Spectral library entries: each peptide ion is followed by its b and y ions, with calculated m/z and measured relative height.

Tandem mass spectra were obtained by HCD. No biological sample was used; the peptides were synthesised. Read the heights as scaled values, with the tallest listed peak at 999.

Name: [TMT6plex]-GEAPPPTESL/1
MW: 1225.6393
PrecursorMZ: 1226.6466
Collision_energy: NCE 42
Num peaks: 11
132.102 20 y1
219.134 50 y2
287.192 230 b1
348.177 10 y3
416.234 999 b2
449.224 10 y4
487.271 320 b3
546.277 120 y5
584.324 150 b4
643.330 370 y6
740.383 30 y7

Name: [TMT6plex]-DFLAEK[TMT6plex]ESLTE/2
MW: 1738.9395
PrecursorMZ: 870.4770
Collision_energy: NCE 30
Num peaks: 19
148.060 20 y1
249.108 120 y2
345.197 849 b1
492.266 380 b2
581.847 320 b6^2
605.350 380 b3
646.369 699 b7^2
676.387 280 b4
689.885 789 b8^2
746.427 999 b9^2
796.950 699 b10^2
805.429 250 b5
935.525 200 y6
1064.567 100 y7
1135.604 200 y8
1248.688 80 y9
1291.730 20 b7
1378.762 10 b8
1395.757 120 y10

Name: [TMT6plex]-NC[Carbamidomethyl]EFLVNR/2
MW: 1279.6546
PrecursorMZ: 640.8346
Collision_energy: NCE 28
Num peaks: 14
175.119 679 y1
289.162 140 y2
344.213 250 b1
388.230 90 y3
501.314 100 y4
504.244 170 b2
633.286 719 b3
648.383 340 y5
777.425 120 y6
780.355 999 b4
893.439 839 b5
937.456 230 y7
992.507 290 b6
1106.550 310 b7

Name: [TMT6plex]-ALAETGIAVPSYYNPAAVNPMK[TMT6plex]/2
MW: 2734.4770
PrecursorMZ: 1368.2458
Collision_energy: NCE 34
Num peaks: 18
301.207 100 b1
376.276 160 y1
414.291 140 b2
485.328 120 b3
604.369 569 y3
614.371 210 b4
715.419 170 b5
718.412 470 y4
772.440 250 b6
817.480 130 y5
885.524 440 b7
888.517 110 y6
956.561 749 b8
1055.630 999 b9
1056.607 519 y8
1170.650 110 y9
1333.714 50 y10
1680.862 310 y13

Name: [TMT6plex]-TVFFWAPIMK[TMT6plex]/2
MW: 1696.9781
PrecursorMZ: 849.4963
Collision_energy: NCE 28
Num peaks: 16
331.218 230 b1
376.276 240 y1
430.286 400 b2
507.316 160 y2
577.355 380 b3
717.453 999 y4
724.423 430 b4
788.490 509 y5
910.502 380 b5
974.569 390 y6
981.540 629 b6
1121.638 230 y7
1191.676 70 b8
1268.706 240 y8
1322.717 40 b9
1367.775 70 y9

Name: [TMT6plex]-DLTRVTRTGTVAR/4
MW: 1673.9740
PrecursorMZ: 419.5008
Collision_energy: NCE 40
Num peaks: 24
175.119 609 y1
223.640 10 y4^2
246.156 390 y2
345.197 999 b1
357.887 80 b7^3
358.219 270 b4^2
372.891 30 y10^3
380.725 60 y7^2
406.574 40 y11^3
407.753 50 b5^2
410.577 20 b9^3
431.249 360 y8^2
444.269 709 y12^3
446.272 220 y4
458.281 490 b2
477.282 130 b11^3
480.783 470 y9^2
500.961 80 b12^3
503.294 330 y5
559.329 120 b3
604.341 220 y6
615.362 20 b9^2
665.886 20 b10^2
715.420 40 b11^2

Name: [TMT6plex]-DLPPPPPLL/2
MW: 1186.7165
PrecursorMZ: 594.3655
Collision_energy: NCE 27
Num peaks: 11
342.239 182 y3
439.292 999 y4
458.281 787 b2
536.344 333 y5
555.334 635 b3
633.397 91 y6
652.387 424 b4
730.450 91 y7
749.440 303 b5
846.492 30 b6
1056.629 30 b8

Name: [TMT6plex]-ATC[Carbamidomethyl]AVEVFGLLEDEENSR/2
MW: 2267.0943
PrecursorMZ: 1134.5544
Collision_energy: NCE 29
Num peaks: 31
175.119 290 y1
262.151 60 y2
301.207 410 b1
376.194 230 y3
402.255 290 b2
505.237 260 y4
562.286 699 b3
633.323 529 b4
634.279 999 y5
732.391 559 b5
749.306 280 y6
861.434 809 b6
878.349 200 y7
960.502 839 b7
991.433 270 y8
1104.517 180 y9
1107.571 460 b8
1161.538 529 y10
1164.592 340 b9
1277.676 360 b10
1308.607 719 y11
1390.760 160 b11
1407.675 480 y12
1519.803 240 b12
1536.718 559 y13
1634.830 350 b13
1635.786 390 y14
1763.872 60 b14
1866.854 130 y16
1892.915 60 b15
1967.901 240 y17